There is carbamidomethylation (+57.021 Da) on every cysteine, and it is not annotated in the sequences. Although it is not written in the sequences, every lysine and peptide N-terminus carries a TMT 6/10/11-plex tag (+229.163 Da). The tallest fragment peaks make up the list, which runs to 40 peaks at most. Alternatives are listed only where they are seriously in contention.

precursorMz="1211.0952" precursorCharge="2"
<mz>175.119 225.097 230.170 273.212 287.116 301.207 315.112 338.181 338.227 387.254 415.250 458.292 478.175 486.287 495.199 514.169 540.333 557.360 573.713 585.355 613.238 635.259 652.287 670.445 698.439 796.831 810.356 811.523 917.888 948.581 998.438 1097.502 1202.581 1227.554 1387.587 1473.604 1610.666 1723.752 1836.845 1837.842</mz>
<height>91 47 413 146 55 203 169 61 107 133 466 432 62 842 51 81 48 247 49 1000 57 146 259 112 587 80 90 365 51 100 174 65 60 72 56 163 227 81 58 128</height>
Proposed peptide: ANAVLLHSCEVTSGTPGCYR (0.99)
Chemical formula: C99[13C]4H166N29[15N]O33S2
Monoisotopic mass: 2420.1780 Da
Mass error: -0.9 ppm
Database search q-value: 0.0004
Residues whose order the peaks leave open: S8-E10, T12-S13, G14-T15, P16-C18
Fragment assignments: 585.355: b4 | 486.287: b3 | 698.439: b5 | 415.250: b2 | 458.292: a3 | 230.170: tag ion | 811.523: b6 | 652.287: y5 | 557.360: a4 | 1610.666: y14 | 301.207: b1 | 998.438: y9 | 315.112: int(PGC) | 1473.604: y13 | 273.212: a1 | 635.259: y5-NH3 | 387.254: a2 | 670.445: a5 | 948.581: b7 | 175.119: y1 | 810.356: y7 | 514.169: int(HSCE) | 1723.752: y15 | 796.831: y14-H2O++ | 1097.502: y10 | 478.175: int(PGCY) | 338.181: y2 | 1202.581: parent-NH3++ | 1836.845: y16 | 225.097: int(HS)

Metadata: The proteins were cleaved with trypsin. Data acquired on Orbitrap Fusion Lumos.